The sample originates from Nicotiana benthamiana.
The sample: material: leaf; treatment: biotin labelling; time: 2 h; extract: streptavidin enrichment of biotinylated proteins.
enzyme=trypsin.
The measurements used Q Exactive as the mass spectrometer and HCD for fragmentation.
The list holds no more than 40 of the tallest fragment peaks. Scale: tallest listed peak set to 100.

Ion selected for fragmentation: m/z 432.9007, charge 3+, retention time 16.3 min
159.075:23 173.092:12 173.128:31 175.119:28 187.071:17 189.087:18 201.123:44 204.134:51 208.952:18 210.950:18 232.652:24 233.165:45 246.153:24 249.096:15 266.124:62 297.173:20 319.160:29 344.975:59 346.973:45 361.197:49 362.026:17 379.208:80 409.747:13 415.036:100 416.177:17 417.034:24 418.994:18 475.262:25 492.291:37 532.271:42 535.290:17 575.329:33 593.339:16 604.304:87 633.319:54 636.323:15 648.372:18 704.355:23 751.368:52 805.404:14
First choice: HQLITATVNDGK (firm)
Mods: none | Theoretical neutral mass: 1295.6834 Da | Share of listed intensity explained: 49% | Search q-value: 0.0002
Peak labels: 204.134 is y(2), 319.160 is y(3), 532.271 is y(5), 633.319 is y(6), 704.355 is y(7), 805.404 is y(8), 266.124 is b(2), 379.208 is b(3), 492.291 is b(4), 593.339 is b(5), 297.173 is b(5)++, 416.177 is y(4)-NH3, 249.096 is b(2)-NH3, 361.197 is b(3)-H2O, 475.262 is b(4)-NH3, 575.329 is b(5)-H2O, 173.092 is TA internal, 173.128 is TV-CO internal, 201.123 is TV internal